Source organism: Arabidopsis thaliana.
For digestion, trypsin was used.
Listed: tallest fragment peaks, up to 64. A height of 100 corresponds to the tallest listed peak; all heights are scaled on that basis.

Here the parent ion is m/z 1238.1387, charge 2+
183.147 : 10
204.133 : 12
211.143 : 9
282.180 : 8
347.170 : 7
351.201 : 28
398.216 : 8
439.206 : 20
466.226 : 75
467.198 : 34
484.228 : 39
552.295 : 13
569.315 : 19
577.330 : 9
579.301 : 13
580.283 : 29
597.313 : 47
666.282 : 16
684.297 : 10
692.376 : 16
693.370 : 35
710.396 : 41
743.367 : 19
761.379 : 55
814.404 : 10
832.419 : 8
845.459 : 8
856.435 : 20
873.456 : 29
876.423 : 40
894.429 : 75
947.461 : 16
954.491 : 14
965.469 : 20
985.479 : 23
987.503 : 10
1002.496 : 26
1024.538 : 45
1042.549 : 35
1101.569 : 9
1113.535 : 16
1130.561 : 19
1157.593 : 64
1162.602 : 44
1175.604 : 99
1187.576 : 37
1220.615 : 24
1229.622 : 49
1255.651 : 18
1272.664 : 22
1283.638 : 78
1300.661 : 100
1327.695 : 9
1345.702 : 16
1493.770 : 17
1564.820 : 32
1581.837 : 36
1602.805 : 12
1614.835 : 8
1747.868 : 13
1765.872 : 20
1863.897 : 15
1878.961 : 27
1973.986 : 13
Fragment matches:
204.133 → y2
351.201 → y3
466.226 → y4
684.297 → y5
894.429 → y7
965.469 → y8
1175.604 → y10
1345.702 → y12
1602.805 → y14
1765.872 → y15
1878.961 → y16
347.170 → b3
484.228 → b4
597.313 → b5
710.396 → b6
873.456 → b7
1002.496 → b8
1130.561 → b9
1187.576 → b10
1300.661 → b11
1581.837 → b14
666.282 → y5-H2O
876.423 → y7-H2O
947.461 → y8-H2O
1157.593 → y10-H2O
1327.695 → y12-H2O
1747.868 → y15-H2O
467.198 → b4-NH3
579.301 → b5-H2O
580.283 → b5-NH3
692.376 → b6-H2O
693.370 → b6-NH3
856.435 → b7-NH3
985.479 → b8-NH3
1113.535 → b9-NH3
1283.638 → b11-NH3
1493.770 → b13-NH3
1564.820 → b14-NH3
569.315 → a5
845.459 → a7
1272.664 → a11
1229.622 → precursor-NH3 2+
183.147 → int. IP-CO
211.143 → int. IP
282.180 → int. PLA
398.216 → int. FHI
Likeliest peptide: QAFHILYEQGIPLAPLW(+31.99)DFGK
Estimated confidence: fairly confident, 90%
PTMs: dioxidation on W17 | Calculated mass: 2474.2634 Da | Matched intensity: 79% | Cleavages seen: 15 of 20 | Precursor neutral mass: 2474.263 Da